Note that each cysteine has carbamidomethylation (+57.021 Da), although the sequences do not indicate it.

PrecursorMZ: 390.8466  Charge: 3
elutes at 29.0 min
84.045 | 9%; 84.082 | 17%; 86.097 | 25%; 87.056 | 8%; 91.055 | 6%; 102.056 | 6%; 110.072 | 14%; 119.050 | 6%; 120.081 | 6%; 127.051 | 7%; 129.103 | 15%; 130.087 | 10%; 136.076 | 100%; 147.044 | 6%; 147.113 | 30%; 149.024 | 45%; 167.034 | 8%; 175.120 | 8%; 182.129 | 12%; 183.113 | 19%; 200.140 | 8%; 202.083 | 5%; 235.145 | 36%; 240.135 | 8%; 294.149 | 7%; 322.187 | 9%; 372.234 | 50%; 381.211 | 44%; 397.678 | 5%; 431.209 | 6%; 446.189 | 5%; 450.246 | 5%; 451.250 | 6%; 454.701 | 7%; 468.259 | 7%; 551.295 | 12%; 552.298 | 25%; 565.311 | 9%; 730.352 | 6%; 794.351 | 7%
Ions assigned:
147.113 → y1
294.149 → y2
431.209 → y3
794.351 → y6
397.678 → y6^2+
454.701 → y7^2+
129.103 → y1-18
130.087 → y1-17
730.352 → y6-64
446.189 → y7-17^2+
235.145 → a2
84.045 → imm E-18
84.082 → imm K-17
87.056 → imm N
102.056 → imm E
110.072 → imm H
120.081 → imm F
136.076 → imm Y
Proposed peptide: YVNSEFHM[Oxidation]K
Match confidence: 99%
PTMs: oxidation on M8; Elemental formula: C52H75N13O16S; Calculated monoisotopic mass: 1169.5175 Da; Error: +0.4 ppm; Bonds covered: 5 of 8; Precursor neutral mass: 1169.518 Da

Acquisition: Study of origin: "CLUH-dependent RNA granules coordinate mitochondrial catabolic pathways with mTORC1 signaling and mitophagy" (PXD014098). The origin of the sample is Mus musculus. Experimental condition: material: primary hepatocytes; genotype: liver-specific Cluh knockout. Protease: trypsin. Run on Q Exactive, fragmented with HCD.